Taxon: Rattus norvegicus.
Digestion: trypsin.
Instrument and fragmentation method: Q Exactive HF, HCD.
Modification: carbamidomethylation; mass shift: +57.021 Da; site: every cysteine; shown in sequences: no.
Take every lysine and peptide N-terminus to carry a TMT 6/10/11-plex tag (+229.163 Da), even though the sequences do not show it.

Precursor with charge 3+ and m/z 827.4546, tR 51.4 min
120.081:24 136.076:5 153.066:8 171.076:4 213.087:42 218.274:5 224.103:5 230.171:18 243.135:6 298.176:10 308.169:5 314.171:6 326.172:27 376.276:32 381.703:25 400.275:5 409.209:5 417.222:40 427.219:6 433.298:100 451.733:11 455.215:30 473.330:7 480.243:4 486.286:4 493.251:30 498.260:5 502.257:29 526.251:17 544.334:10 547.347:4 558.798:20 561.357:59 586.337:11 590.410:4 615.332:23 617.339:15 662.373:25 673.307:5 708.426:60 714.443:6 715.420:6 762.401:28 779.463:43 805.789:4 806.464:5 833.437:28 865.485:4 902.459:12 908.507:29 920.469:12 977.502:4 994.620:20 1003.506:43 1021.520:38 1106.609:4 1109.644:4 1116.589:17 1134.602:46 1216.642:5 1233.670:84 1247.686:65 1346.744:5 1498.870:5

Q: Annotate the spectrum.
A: 120.08 immonium F, 213.09 int(PD), 230.17 tag ion, 243.14 int(IE), 314.17 int(IEA), 326.17 int(LPD), 376.28 y1, 433.30 y2, 455.22 int(PDIE), 486.29 b2, 526.25 int(PDIEA), 544.33 y3-17, 561.36 y3, 615.33 b3, 617.34 y9(2+), 708.43 y4, 762.40 b4, 779.46 y5, 833.44 b5, 902.46 b6-18, 908.51 y6, 920.47 b6, 1003.51 b7-18, 1021.52 b7, 1106.61 a8, 1116.59 b8-18, 1134.60 b8, 1216.64 y9-17, 1233.67 y9, 1247.69 b9, 1346.74 y10

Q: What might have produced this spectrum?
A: QQEFASTLLPDIEAFQGK
Match probability: 99%